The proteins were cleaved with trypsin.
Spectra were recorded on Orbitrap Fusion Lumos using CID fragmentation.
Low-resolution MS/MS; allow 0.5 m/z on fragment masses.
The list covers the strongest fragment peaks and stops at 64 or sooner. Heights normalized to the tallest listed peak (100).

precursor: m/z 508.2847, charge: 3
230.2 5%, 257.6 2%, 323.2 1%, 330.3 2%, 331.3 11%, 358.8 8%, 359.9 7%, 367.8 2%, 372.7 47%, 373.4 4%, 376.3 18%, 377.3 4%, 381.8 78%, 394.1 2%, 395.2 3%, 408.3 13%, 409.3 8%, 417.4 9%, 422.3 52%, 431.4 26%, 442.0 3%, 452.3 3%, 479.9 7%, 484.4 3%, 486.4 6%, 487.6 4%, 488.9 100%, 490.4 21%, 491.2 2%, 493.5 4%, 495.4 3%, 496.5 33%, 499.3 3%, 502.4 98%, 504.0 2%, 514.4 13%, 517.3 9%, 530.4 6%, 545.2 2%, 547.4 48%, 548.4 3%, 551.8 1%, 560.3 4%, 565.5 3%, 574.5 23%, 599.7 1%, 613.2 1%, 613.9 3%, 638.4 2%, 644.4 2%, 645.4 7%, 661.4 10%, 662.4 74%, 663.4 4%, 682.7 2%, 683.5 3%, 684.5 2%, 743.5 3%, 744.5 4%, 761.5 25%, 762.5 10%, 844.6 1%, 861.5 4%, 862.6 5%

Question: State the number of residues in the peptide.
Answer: The peptide has 9 residues.

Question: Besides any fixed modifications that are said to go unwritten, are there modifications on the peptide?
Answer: Yes, namely a TMT 6/10/11-plex tag on the N-terminus and a TMT 6/10/11-plex tag on K9.

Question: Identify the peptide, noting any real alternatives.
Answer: (+229.16)-FHFTVDGNK(+229.16)
Estimated confidence: confident

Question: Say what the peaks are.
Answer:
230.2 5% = unassigned, 257.6 2% = unassigned, 323.2 1% = unassigned, 330.3 2% = unassigned, 331.3 11% = b3²⁺, 358.8 8% = unassigned, 359.9 7% = unassigned, 367.8 2% = unassigned, 372.7 47% = unassigned, 373.4 4% = unassigned, 376.3 18% = y1, 377.3 4% = unassigned, 381.8 78% = unassigned, 394.1 2% = unassigned, 395.2 3% = unassigned, 408.3 13% = unassigned, 409.3 8% = unassigned, 417.4 9% = unassigned, 422.3 52% = b5-H2O²⁺, 431.4 26% = b5²⁺, 442.0 3% = unassigned, 452.3 3% = unassigned, 479.9 7% = unassigned, 484.4 3% = unassigned, 486.4 6% = a2, 487.6 4% = unassigned, 488.9 100% = b6²⁺, 490.4 21% = y2, 491.2 2% = y2 isotope, 493.5 4% = unassigned, 495.4 3% = unassigned, 496.5 33% = unassigned, 499.3 3% = unassigned, 502.4 98% = precursor-H2O³⁺, 504.0 2% = unassigned, 514.4 13% = b2, 517.3 9% = b7²⁺, 530.4 6% = unassigned, 545.2 2% = unassigned, 547.4 48% = y3, 548.4 3% = y3 isotope, 551.8 1% = unassigned, 560.3 4% = unassigned, 565.5 3% = unassigned, 574.5 23% = b8²⁺, 599.7 1% = unassigned, 613.2 1% = unassigned, 613.9 3% = unassigned, 638.4 2% = unassigned, 644.4 2% = unassigned, 645.4 7% = unassigned, 661.4 10% = b3, 662.4 74% = y4, 663.4 4% = y4 isotope, 682.7 2% = unassigned, 683.5 3% = unassigned, 684.5 2% = unassigned, 743.5 3% = unassigned, 744.5 4% = unassigned, 761.5 25% = y5, 762.5 10% = unassigned, 844.6 1% = unassigned, 861.5 4% = b5, 862.6 5% = y6

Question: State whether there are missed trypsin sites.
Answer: No, none.

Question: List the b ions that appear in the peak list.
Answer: b2, b3, b5, b6, b7 and b8.